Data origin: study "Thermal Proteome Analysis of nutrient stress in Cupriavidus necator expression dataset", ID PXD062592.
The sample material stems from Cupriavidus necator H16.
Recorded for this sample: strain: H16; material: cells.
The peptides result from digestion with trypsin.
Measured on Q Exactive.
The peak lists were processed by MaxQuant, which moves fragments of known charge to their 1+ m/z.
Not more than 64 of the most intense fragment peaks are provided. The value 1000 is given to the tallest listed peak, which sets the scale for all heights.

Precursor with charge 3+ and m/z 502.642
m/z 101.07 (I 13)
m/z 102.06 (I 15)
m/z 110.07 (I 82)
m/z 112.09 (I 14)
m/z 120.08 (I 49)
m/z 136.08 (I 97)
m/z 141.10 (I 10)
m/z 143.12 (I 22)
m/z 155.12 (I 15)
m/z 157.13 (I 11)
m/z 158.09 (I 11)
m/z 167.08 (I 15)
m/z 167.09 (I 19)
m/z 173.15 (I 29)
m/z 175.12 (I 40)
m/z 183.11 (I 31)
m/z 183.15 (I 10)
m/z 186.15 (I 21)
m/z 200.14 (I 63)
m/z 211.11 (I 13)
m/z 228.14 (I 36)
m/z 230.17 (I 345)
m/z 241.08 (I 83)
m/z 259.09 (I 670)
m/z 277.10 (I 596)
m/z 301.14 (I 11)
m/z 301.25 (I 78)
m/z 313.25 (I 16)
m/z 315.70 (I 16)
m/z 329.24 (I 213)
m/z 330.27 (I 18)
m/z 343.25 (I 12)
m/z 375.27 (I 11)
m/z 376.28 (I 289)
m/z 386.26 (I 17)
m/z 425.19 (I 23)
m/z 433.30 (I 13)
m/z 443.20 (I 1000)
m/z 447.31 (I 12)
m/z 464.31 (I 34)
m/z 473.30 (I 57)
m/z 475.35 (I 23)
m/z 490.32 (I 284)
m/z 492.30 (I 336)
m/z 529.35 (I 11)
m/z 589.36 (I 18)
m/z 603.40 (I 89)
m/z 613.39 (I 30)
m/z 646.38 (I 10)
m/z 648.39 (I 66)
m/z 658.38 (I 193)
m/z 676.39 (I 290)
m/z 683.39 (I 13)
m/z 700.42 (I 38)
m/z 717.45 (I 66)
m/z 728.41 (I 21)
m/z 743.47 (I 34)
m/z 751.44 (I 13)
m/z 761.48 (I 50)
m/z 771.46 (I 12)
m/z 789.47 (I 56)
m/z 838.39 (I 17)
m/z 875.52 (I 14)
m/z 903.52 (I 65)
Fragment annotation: 376.28 = y1 +K(+229.16), 490.32 = y2 +N, 603.40 = y3 +L, 717.45 = y4 +N, 329.24 = b1 +(+229.16)-V, 492.30 = b2 +Y, 589.36 = b3 +P, 676.39 = b4 +S, 789.47 = b5 +I, 903.52 = b6 +N, 473.30 = y2-NH3, 700.42 = y4-NH3, 658.38 = b4-H2O, 771.46 = b5-H2O, 301.25 = a1, 464.31 = a2, 648.39 = a4, 761.48 = a5, 875.52 = a6, 136.08 = imm(Y), 230.17 = intact tag
Possible identities:
#1 (+229.16)-VYPSINLNK(+229.16) (confidence 0.99)
Modifications: a TMT 6/10/11-plex tag on the N-terminus and a TMT 6/10/11-plex tag on K9 | Share of listed intensity explained: 46% | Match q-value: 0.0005 | Source protein: Transcription termination factor Rho (rho, A0AAE5ZEC5) | Species: Cupriavidus necator | Neutral mass: 1504.904 Da | Residues the ladder does not order: none